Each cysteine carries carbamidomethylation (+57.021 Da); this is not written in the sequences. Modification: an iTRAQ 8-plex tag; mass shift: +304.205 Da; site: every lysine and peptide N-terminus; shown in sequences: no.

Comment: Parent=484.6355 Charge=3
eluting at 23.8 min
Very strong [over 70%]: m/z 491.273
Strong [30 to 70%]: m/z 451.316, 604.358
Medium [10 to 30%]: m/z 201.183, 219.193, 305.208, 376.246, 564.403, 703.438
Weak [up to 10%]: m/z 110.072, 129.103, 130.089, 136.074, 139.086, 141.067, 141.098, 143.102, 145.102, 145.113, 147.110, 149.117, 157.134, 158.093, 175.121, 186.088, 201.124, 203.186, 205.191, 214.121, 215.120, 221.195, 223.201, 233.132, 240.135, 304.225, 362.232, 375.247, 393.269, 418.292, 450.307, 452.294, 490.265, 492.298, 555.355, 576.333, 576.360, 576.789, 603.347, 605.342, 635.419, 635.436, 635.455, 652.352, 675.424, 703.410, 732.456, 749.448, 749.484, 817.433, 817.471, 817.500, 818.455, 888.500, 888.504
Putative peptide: ADLVNALK
Confidence: high, 99%
Elemental formula: C51[13C]14H114N16[15N]2O18; Intensity explained: 61%; Backbone bonds with an ion: 7 of 7; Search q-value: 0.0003; Measured neutral mass: 1450.885 Da; Order not shown by the fragments: none
Interpreted peaks:
mz,ion
158.093,NA-CO internal
186.088,NA internal
375.247,y4²⁺
376.246,b1
451.316,y1
491.273,b2
564.403,y2
576.360,a3
604.358,b3
635.436,y3
703.438,b4
732.456,y4-NH3
749.484,y4
817.471,b5
888.504,b6

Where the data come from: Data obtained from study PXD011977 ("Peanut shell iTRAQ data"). Organism(s): Arachis hypogaea. Conditions of this sample: run type: fraction series; material: shell; extract: high-pH reversed-phase peptide fraction; itraq channels: mixed treatment conditions. The protease used was trypsin. MS instrument: TripleTOF 5600.